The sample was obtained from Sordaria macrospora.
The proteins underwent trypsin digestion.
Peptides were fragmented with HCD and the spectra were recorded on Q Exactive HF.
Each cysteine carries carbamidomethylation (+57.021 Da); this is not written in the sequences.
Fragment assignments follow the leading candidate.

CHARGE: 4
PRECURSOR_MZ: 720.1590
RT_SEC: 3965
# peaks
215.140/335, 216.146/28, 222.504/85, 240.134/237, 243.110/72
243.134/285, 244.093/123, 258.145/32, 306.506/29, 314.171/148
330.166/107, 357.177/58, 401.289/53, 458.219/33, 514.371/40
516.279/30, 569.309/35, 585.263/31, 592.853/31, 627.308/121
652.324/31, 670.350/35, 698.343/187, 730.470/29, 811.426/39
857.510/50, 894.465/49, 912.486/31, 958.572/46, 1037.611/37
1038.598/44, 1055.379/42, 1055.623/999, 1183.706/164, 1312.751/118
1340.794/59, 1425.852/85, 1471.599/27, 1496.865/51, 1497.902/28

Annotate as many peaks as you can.
- 215.14: a2
- 240.13: int(EK-H2O)
- 243.11: int(GGQ)
- 243.13: b2
- 244.09: int(DQ)
- 258.15: int(EK)
- 314.17: b3
- 330.17: int(TLD)
- 357.18: int(LDQ)
- 401.29: y3
- 514.37: y4
- 627.31: b7
- 670.35: a8
- 698.34: b8
- 811.43: b9
- 857.51: y8
- 894.47: b10-H2O
- 912.49: b10
- 958.57: y9
- 1037.61: y10-H2O
- 1038.60: y10-NH3
- 1055.62: y10
- 1183.71: y11
- 1312.75: y12
- 1425.85: y13
- 1496.87: y14

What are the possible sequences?
* IEAAGGQAITLDQLALEKPTGANTLLLR, 99%

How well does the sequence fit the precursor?
The calculated value is m/z 720.1566, and the resulting error is +3.4 ppm.

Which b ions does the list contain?
b2, b3, b7, b8, b9 and b10.

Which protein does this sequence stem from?
Large ribosomal subunit protein uL15/eL18 domain-containing protein (SMACR_06165, A0A8S8ZWQ9), residues 60 to 87.

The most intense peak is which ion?
m/z 1055.623 is due to y10, that is, the last 10 residues (PTGANTLLLR), charge 1+.